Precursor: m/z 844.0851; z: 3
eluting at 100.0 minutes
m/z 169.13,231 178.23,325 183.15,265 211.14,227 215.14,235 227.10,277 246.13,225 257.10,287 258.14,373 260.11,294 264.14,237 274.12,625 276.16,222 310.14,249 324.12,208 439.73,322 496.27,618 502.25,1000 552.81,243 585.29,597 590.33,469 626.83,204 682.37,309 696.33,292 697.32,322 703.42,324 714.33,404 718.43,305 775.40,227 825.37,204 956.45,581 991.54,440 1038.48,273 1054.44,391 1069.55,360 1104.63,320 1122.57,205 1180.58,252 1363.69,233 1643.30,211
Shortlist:
- IC[Carbamidomethyl]KPLHELIMQLLEET[Phospho]PEEK	99%
Theoretical neutral mass: 2529.2260 Da
Precursor error: +3.0 ppm
Share of listed intensity explained: 66%
Protein match: Platelet-activating factor acetylhydrolase IB subunit alpha2 (Pafah1b2, Q61206)
Organism: Mus musculus
Precursor neutral mass: 2529.233 Da
Labelled peaks: 183.15 -> internal PL-CO | 211.14 -> internal PL | 227.10 -> internal PE | 246.13 -> a2 | 258.14 -> y2-H2O | 260.11 -> internal MQ | 274.12 -> b2 | 276.16 -> y2 | 439.73 -> b7++ | 496.27 -> b8++ | 502.25 -> y4 | 552.81 -> b9++ | 585.29 -> y5-H3PO4 | 590.33 -> internal PLHEL | 682.37 -> b11++ | 703.42 -> internal PLHELI | 714.33 -> y6-H3PO4 | 956.45 -> y8-H3PO4 | 991.54 -> b8 | 1054.44 -> y8 | 1069.55 -> y9-H3PO4 | 1104.63 -> b9

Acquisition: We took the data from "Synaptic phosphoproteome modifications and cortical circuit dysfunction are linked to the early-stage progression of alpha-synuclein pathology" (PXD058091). The origin of the sample is Mus musculus. Conditions of this sample: strain: C57; material: sensorimotor cortex homogenate; treatment: monomeric alpha-synuclein (control); time: 3 months post-injection; extract: phosphopeptide enrichment (PolyMAC). The peptides come from proteins digested with trypsin. Which instrument and fragmentation? Orbitrap Fusion Lumos and HCD.